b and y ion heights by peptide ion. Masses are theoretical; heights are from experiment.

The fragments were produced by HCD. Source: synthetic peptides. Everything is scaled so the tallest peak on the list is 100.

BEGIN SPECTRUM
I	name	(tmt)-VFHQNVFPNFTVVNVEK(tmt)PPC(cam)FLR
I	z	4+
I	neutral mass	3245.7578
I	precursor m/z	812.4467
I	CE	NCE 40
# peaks
428.237:100 b5^2
371.216:62 b4^2
613.366:52 b3
476.307:47 b2
789.408:39 y6
477.772:23 b6^2
329.239:21 b1
855.467:15 b5
175.119:12 y1
307.187:12 b3^2
794.448:12 y11^2
1488.819:12 y10
741.424:10 b4
1146.666:10 y7
573.836:9 y7^2
1275.708:9 y8
744.913:8 y10^2
954.536:7 b6
1587.888:7 y11
843.982:6 y12^2
894.506:6 y13^2
1073.588:5 y16^2
1101.604:5 b7
692.355:4 y5
1374.776:4 y9
435.271:3 y3
551.306:3 b7^2
638.358:3 y8^2
687.892:3 y9^2
968.040:3 y14^2
288.203:2 y2
730.388:2 b10^2
1025.061:2 y15^2
1686.956:2 y12
973.516:1 y22^3
1788.004:1 y13
END SPECTRUM

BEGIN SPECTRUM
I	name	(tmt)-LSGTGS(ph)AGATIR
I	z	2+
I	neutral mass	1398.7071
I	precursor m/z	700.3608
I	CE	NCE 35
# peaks
175.119:100 y1
343.254:67 b1
588.355:46 b4
430.286:24 b2
288.203:15 y2
389.251:13 y3
645.377:12 b5
487.308:11 b3
517.309:10 y5
460.288:6 y4
1225.603:2 b11
END SPECTRUM

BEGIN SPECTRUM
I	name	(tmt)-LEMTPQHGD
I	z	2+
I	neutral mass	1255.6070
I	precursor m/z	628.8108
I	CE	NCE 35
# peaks
704.385:100 b4
328.125:93 y3
929.496:78 b6
603.337:41 b3
472.297:34 b2
553.237:15 y5
343.254:14 b1
533.781:11 b7^2
562.292:7 b8^2
801.438:5 b5
END SPECTRUM

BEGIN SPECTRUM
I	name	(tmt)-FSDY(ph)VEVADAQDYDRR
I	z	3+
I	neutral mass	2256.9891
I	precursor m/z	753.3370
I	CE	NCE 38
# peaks
462.220:100 y7^2
166.114:97 y2^2
305.159:68 y4^2
1050.438:51 b6
822.327:50 b4
579.298:45 b3
921.396:35 b5
175.119:34 y1
331.220:31 y2
377.239:19 b1
604.786:19 y10^2
519.734:16 y8^2
1335.571:14 b9
362.672:12 y5^2
555.252:12 y9^2
923.433:12 y7
1149.507:12 b7
669.308:10 y11^2
840.357:10 y13^2
941.386:9 y15^2
464.271:8 b2
724.337:7 y5
609.310:6 y4
1042.446:5 b15^2
223.627:4 y3^2
718.842:4 y12^2
1109.497:4 y9
426.702:3 y6^2
END SPECTRUM

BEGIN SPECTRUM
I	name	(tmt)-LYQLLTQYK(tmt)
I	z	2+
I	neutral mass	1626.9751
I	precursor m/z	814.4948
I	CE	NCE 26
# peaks
343.254:100 b1
768.445:89 y4
860.544:65 b5
747.460:64 b4
539.339:61 y2
376.276:60 y1
881.529:58 y5
506.318:56 b2
634.376:56 b3
1285.735:47 y8
667.398:41 y3
994.613:33 y6
1122.672:26 y7
961.592:25 b6
1089.651:20 b7
1252.714:18 b8
643.371:4 y8^2
END SPECTRUM

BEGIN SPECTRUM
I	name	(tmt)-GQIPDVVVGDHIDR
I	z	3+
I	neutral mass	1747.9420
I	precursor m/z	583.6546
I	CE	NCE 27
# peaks
528.334:100 b3
712.337:90 y6
406.206:85 y7^2
740.414:81 b5
811.406:73 y7
839.482:62 b6
455.741:44 y8^2
356.672:38 y6^2
540.289:37 y4
415.250:31 b2
938.551:27 b7
175.119:25 y1
270.648:23 y4^2
910.474:23 y8
505.275:21 y9^2
611.315:19 y11^2
655.316:15 y5
403.230:12 y3
290.146:8 y2
328.162:8 y5^2
787.922:8 b13^2
673.867:4 b11^2
1009.543:4 y9
1037.619:4 b8
1124.569:4 y10
1209.668:2 b10
1221.622:2 y11
END SPECTRUM

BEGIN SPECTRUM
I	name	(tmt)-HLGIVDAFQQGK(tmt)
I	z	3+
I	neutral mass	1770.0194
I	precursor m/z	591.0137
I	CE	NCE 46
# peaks
537.335:100 b3
367.229:66 b1
433.297:62 y2
650.419:36 b4
269.171:34 b3^2
432.761:30 b6^2
480.313:29 b2
561.356:26 y3
864.514:23 b6
376.276:20 y1
325.713:15 b4^2
240.660:6 b2^2
689.414:6 y4
749.487:5 b5
935.551:4 b7
375.247:3 b5^2
217.152:2 y2^2
184.118:1 b1^2
836.483:1 y5
END SPECTRUM

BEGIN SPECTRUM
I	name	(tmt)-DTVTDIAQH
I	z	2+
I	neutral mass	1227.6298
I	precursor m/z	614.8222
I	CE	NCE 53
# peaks
156.077:100 y1
761.388:65 b5
446.245:48 b2
345.197:42 b1
545.313:21 b3
646.361:13 b4
END SPECTRUM

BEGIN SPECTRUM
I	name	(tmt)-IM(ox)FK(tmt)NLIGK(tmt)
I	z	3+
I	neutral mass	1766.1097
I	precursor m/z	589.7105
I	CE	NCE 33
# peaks
773.508:100 y5
433.297:62 y2
611.375:52 b6^2
546.381:48 y3
667.917:33 b7^2
343.254:29 b1
554.833:29 b5^2
565.887:24 y6^2
639.421:19 y7^2
712.939:19 y8^2
497.812:14 b4^2
659.465:10 y4
376.276:5 y1
490.290:5 b2
END SPECTRUM

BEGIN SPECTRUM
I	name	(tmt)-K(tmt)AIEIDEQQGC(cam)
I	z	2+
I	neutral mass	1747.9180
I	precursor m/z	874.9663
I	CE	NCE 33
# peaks
564.855:100 b6^2
693.406:63 b8^2
629.376:46 b7^2
757.435:41 b9^2
179.048:26 y1
236.070:19 y2
900.592:18 b4
1128.703:17 b6
785.946:16 b10^2
507.342:15 b5^2
587.428:14 b1
1257.745:12 b7
364.129:11 y3
771.549:11 b3
658.465:10 b2
1385.804:9 b8
1013.676:8 b5
492.187:3 y4
621.230:1 y5
END SPECTRUM

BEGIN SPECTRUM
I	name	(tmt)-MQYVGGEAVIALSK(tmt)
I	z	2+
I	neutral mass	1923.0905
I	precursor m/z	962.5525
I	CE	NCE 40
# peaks
489.269:100 b2
652.333:80 b3
361.211:68 b1
463.308:67 y2
647.429:56 y4
376.276:46 y1
751.401:43 b4
576.392:39 y3
1065.524:39 b8
760.513:35 y5
994.487:31 b7
1164.592:31 b9
1173.704:22 y10
1277.676:16 b10
808.422:15 b5
930.619:15 y7
865.444:13 b6
859.581:12 y6
1348.713:10 b11
1272.772:9 y11
1116.683:6 y9
1435.836:5 y12
1059.661:3 y8
1461.797:2 b12
1563.894:1 y13
END SPECTRUM

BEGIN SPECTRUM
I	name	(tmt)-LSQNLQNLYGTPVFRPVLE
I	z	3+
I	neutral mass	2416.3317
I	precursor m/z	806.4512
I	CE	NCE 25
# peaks
956.556:100 y8
1114.625:60 y10
478.782:32 y8^2
1027.573:32 b7
1277.689:32 y11
785.472:30 b5
1140.657:26 b8
672.388:23 b4
913.530:23 b6
457.266:21 y4
1057.604:13 y9
760.435:11 y6
1461.790:11 b11
981.044:9 b15^2
1079.104:9 b17^2
148.060:8 y1
261.145:8 y2
859.504:8 y7
558.345:6 b3
613.367:6 y5
1303.721:6 b9
1390.773:6 y12
1504.816:6 y13
343.254:4 b1
529.306:4 y9^2
END SPECTRUM

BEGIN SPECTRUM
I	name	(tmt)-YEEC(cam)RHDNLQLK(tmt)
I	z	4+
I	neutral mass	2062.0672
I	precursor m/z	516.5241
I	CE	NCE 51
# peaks
376.276:100 y1
489.360:56 y2
522.276:38 b2
393.234:36 b1
610.272:34 b7^2
484.229:33 b5^2
651.319:28 b3
667.293:12 b8^2
811.349:11 b4
552.758:9 b6^2
617.418:7 y3
407.184:4 b7^3
967.451:4 b5
368.841:3 b6^3
445.198:3 b8^3
END SPECTRUM